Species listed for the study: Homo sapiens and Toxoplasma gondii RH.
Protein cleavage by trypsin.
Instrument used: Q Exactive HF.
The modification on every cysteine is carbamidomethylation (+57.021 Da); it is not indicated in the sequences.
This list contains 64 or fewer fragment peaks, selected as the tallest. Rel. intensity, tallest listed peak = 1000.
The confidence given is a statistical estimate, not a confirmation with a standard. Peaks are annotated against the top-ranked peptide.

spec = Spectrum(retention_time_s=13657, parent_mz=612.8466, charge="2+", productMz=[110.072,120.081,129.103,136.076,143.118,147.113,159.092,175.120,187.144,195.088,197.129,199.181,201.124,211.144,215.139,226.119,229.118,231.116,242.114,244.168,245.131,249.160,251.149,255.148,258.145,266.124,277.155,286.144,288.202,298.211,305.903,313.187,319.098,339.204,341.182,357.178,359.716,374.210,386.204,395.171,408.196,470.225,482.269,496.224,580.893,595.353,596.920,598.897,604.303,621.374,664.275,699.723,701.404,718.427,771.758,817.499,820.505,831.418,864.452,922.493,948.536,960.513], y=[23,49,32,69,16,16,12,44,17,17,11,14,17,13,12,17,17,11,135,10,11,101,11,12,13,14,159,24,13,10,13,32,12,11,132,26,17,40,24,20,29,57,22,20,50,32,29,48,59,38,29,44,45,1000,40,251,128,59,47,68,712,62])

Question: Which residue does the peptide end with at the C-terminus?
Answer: R, arginine.

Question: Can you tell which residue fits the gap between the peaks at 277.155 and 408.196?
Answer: Subtraction gives 131.041, which matches the residue mass of methionine (M) (131.040).

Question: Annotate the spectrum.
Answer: {"y1 +R": 175.12, "y5": 621.37, "y6 +P": 718.43, "y6^2+": 359.72, "y7 +V": 817.50, "y8 +M": 948.54, "b2 +YL": 277.16, "b3 +M": 408.20, "y6-NH3": 701.40, "a2": 249.16, "int VP": 197.13, "int MV": 231.12, "int LM": 245.13, "int PYL": 374.21, "immonium Y": 136.08}

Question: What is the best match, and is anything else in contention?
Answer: YLMVPYLLGR
Estimated confidence: 0.99

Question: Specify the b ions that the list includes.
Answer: b2 and b3.

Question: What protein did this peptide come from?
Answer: TAP42 family protein (TGVEG_218250, A0A125YRN1, Toxoplasma gondii), residues 215 to 224; the same sequence is also encoded elsewhere (other genes: 1).

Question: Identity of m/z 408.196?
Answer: Assignment for m/z 408.196: b3, i.e. the first 3 residues (YLM), charge 1+.

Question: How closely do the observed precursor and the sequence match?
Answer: The m/z calculates to 612.8441, so the error is +4.1 ppm.